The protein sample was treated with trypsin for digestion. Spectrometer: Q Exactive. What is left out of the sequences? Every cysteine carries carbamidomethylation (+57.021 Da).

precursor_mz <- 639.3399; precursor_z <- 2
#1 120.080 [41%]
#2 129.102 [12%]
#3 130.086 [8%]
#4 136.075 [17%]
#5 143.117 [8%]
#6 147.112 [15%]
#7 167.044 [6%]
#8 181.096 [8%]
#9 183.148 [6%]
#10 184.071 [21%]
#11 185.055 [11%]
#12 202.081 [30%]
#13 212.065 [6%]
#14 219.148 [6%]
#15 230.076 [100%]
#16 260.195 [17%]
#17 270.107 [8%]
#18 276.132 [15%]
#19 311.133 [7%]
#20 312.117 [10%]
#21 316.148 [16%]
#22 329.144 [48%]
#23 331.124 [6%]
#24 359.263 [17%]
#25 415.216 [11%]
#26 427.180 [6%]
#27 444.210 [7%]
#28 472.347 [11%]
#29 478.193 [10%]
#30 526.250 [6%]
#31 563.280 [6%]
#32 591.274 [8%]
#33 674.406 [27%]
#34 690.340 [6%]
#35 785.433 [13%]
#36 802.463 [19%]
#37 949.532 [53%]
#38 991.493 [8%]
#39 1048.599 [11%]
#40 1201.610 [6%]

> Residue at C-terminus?
K, that is, lysine.

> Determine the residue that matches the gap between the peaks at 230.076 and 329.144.
The two peaks differ by 99.068; this matches valine (V), residue mass 99.068.

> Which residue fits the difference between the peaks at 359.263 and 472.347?
The gap amounts to 113.084; the matching residue is leucine or isoleucine (L/I) at residue mass 113.084.

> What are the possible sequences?
NDVFQSDIVLK 99%

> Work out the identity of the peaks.
147.11 [y1], 260.20 [y2], 359.26 [y3], 472.35 [y4], 674.41 [y6], 802.46 [y7], 949.53 [y8], 1048.60 [y9], 230.08 [b2], 329.14 [b3], 129.10 [y1-H2O], 130.09 [y1-NH3], 785.43 [y7-NH3], 212.07 [b2-H2O], 311.13 [b3-H2O], 312.12 [b3-NH3], 202.08 [a2], 276.13 [internal FQ], 316.15 [internal SDI], 331.12 [internal QSD], 415.22 [internal SDIV], 444.21 [internal QSDI], 478.19 [internal FQSD], 120.08 [imm(F)]

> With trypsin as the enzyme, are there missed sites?
Zero missed sites.

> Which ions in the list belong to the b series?
b2 and b3.

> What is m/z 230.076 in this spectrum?
Ion: b2. m/z: 230.076. Corresponds to the first 2 residues (ND), charge 1+.

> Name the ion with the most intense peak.
Ion b2 is the peak at m/z 230.076: the first 2 residues (ND), charge 1+.